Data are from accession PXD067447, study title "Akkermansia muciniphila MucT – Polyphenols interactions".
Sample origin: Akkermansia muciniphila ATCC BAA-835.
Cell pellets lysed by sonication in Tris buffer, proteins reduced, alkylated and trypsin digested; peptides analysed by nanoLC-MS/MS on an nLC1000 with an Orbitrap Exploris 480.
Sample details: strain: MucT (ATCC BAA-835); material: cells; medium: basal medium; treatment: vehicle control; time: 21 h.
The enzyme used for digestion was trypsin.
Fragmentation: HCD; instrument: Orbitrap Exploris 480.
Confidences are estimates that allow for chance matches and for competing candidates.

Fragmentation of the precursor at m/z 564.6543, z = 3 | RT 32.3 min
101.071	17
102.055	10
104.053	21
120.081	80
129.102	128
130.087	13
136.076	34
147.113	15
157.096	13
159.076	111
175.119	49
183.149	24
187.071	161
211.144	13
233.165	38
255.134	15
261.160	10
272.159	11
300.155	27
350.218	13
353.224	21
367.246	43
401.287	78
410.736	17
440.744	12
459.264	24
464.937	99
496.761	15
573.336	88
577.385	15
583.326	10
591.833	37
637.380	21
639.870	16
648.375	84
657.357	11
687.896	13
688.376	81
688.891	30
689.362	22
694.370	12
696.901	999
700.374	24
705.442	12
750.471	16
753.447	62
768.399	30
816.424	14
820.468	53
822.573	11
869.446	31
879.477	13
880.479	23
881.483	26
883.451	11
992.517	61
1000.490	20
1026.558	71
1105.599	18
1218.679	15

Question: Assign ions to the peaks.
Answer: 175.119 is y1, 401.287 is y3, 573.336 is y5, 816.424 is y7, 1026.558 is y9, 591.833 is y10 2+, 648.375 is y11 2+, 696.901 is y12 2+, 464.937 is y12 3+, 753.447 is y13 2+, 187.071 is b2, 300.155 is b3, 687.896 is y12-H2O 2+, 694.370 is b13-NH3 2+, 159.076 is a2, 272.159 is a3, 183.149 is LP-CO internal, 211.144 is LP internal, 367.246 is PLR internal, 577.385 is PLRPL internal, 705.442 is PLRPLQ internal, 101.071 is imm. Q

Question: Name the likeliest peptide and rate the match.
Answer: DALPLRPLQDGDLIR (confidence 99%)